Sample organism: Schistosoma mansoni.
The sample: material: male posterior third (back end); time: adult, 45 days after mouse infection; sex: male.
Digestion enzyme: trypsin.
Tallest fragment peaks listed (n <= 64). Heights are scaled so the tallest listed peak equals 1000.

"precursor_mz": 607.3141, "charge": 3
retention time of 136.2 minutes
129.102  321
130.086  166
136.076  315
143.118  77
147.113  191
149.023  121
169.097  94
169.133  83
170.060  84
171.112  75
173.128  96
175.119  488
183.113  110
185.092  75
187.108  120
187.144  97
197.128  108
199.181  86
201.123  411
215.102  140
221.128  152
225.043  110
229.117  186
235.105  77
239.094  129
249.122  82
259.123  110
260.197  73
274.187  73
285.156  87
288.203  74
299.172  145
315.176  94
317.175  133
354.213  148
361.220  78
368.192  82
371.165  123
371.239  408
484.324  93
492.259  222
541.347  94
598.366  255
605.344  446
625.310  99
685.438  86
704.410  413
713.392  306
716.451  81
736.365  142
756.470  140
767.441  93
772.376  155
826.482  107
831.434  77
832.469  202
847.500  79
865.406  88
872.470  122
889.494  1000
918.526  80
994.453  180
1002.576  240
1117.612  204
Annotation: y1 +R = 175.119 | y2 +V = 274.187 | y3 +P = 371.239 | y4 +L = 484.324 | y5 +N = 598.366 | y6 +D = 713.392 | y7 +L = 826.482 | b6 = 736.365 | b7 +E = 865.406 | b8 +E = 994.453 | y3-NH3 = 354.213
Call: KPFSFEEELDNLPVR
Confidence: 99%
Runners-up: -
Calculated mass: 1818.9152 Da | Error: +2.9 ppm | Matched intensity: 22% | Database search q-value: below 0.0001 | Protein match: Mitogen-activated protein kinase (A0A3Q0KFK2) | Location: 320-334 | Observed mass: 1818.920 Da